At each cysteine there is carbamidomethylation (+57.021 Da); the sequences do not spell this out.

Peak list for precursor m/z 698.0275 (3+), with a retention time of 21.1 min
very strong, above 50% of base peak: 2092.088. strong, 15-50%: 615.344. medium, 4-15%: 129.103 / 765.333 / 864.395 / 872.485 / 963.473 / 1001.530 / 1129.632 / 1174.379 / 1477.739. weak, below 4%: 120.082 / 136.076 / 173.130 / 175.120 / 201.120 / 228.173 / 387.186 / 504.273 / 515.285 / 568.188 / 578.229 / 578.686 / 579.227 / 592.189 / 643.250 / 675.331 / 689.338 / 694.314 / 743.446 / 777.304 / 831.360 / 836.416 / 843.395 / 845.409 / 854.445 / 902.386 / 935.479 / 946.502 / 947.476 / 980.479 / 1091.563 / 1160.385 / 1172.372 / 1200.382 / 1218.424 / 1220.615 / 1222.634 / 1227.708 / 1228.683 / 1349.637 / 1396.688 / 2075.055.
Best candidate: VRDYCAVVKEEKPLTER (0.90)
Mods: only the fixed ones
Chemical formula: C90H150N26O29S
Precursor error: -8.4 ppm
Intensity explained: 80%
Source protein: Phloem filament protein (E5676_scaffold306G001660, A0A5D3D2J2)
Position in protein: 174-190
Protein's organism: Cucumis melo
Order not fixed by the main ion series: V1-A6, P13-E16
Interpreted peaks:
| m/z | ion |
|---|---|
| 136.076 | imm(Y) |
| 175.120 | y1+ |
| 387.186 | int. KEE |
| 515.285 | int. KEEK |
| 615.344 | y5+ |
| 675.331 | b11++ |
| 743.446 | y6+ |
| 765.333 | b6+ |
| 864.395 | b7+ |
| 872.485 | y7+ |
| 935.479 | a8+ |
| 963.473 | b8+ |
| 1001.530 | y8+ |
| 1091.563 | b9+ |
| 1129.632 | y9+ |
| 1220.615 | b10+ |
| 1228.683 | y10+ |
| 1349.637 | b11+ |
| 1477.739 | b12+ |
| 2092.088 | prec+ |

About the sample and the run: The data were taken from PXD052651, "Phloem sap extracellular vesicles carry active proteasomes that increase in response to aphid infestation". The sample was obtained from Cucumis melo var. momordica. The study characterises the proteome of extracellular vesicles isolated from melon phloem sap and asks how it changes in response to aphid infestation. Vesicle samples from aphid-infested and non-infested plants were analysed; each run holds two pooled samples, with two runs per condition. Proteins were cut into peptides with trypsin. Acquisition instrument: TripleTOF 5600.